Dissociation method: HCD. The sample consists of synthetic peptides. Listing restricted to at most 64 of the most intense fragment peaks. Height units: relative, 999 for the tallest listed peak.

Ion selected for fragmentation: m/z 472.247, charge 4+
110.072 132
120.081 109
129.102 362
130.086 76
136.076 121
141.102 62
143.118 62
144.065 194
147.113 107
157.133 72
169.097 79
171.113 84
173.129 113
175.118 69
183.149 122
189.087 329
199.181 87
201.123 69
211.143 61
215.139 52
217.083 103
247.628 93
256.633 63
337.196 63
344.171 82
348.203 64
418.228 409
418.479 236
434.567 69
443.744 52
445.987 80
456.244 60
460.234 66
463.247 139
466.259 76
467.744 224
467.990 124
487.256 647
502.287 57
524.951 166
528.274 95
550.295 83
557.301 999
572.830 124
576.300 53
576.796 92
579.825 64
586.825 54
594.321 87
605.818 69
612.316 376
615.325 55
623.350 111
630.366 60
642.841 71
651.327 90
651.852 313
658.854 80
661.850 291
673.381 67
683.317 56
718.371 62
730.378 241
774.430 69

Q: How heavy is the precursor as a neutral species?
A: Using (m/z − 1.00728) × 4, the mass is 1884.959 Da.

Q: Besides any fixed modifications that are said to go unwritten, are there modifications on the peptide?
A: No modifications to list.

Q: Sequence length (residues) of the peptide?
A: It has 17 residues.

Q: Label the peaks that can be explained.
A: y1 +R (175.118) | y4++ +EHA (256.633) | y10++ (576.796) | y11++ +A (612.316) | y12++ +V (661.850) | y13++ +H (730.378) | y13+++ (487.256) | y14+++ +L (524.951) | y15+++ +P (557.301) | y15++++ (418.228) | b2 +DT (217.083) | y4-H2O++ (247.628) | a2 (189.087) | parent-H2O++++ (467.744) | parent-NH3++++ (467.990) | VA-CO internal (143.118) | VA internal (171.113) | PL-CO internal (183.149) | PL internal (211.143) | PLH internal (348.203) | immonium H (110.072) | y15++++ isotope (418.479)

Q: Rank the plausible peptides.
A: DTPLHVAAQRGLDEHAR
Estimated probability: 99%
Not ruled out: none